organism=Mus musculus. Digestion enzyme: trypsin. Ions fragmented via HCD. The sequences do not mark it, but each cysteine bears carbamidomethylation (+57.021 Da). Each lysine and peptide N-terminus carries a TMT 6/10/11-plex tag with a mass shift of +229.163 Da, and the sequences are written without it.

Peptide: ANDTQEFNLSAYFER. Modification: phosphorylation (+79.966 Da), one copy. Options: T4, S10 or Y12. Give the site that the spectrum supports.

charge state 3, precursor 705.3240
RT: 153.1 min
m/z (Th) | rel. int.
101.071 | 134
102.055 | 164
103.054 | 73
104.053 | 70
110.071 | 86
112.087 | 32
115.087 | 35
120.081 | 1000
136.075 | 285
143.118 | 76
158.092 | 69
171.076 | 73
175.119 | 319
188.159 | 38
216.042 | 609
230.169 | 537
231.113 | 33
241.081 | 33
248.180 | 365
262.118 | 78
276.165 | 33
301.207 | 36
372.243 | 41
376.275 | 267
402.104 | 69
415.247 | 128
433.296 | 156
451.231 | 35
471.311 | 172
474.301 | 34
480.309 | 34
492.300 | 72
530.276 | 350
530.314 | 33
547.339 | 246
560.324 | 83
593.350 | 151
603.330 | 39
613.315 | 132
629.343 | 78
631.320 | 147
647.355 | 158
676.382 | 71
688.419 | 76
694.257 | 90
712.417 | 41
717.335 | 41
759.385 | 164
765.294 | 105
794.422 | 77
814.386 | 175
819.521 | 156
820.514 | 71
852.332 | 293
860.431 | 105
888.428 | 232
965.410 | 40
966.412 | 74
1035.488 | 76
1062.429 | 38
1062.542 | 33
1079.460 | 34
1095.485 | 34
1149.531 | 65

The peptide is ANDTQEFNLSAY(+79.97)FER; the site is Y12. The ions y4 at 694.257 and y5 at 765.294 fit Y12 and not S10. b5 at 759.385, y6 at 852.332 and b6 at 888.428 will fit Y12 but will not fit T4.

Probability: 99%
Peak labels:
ion	m/z
immonium Q	101.07
immonium E	102.06
immonium R-NH3	112.09
immonium F	120.08
immonium Y	136.08
y1-NH3	158.09
y1	175.12
immonium Y(ph)	216.04
intact tag	230.17
internal FN	262.12
b1	301.21
internal SAY(+79.97)	402.10
b2	415.25
y3	451.23
b3	530.28
a4	603.33
b4-H2O	613.32
b4	631.32
y4	694.26
b5	759.39
y5	765.29
y6	852.33
a6	860.43
b6	888.43
y7	965.41
b7	1035.49
y8-NH3	1062.43
y8	1079.46
b8	1149.53